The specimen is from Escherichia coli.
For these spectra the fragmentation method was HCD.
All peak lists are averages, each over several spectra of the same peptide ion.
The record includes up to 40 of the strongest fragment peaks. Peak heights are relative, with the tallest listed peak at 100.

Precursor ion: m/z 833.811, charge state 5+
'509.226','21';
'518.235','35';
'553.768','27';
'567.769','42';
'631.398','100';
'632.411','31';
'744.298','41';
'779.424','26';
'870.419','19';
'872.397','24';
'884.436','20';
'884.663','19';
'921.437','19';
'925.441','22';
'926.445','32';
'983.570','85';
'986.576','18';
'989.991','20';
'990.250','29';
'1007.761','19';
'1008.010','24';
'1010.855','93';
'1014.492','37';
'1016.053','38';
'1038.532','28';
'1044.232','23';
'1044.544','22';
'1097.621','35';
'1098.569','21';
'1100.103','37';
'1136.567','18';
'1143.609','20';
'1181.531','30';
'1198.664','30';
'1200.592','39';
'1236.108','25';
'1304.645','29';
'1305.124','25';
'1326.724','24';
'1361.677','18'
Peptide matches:
1. HAYGEGEKYVPLVLHAQMLWDELSRHN(+0.98)EDDPIFVR	55%
2. none of these	45%
Fragment annotation:
- b9-H2O++, 509.226
- b9++, 518.235
- b10++, 567.769
- y5, 631.398
- y5 isotope, 632.411
- b7, 744.298
- y21+++, 870.419
- b8, 872.397
- y27+++, 1098.569
- y21++, 1305.124
- y22++, 1361.677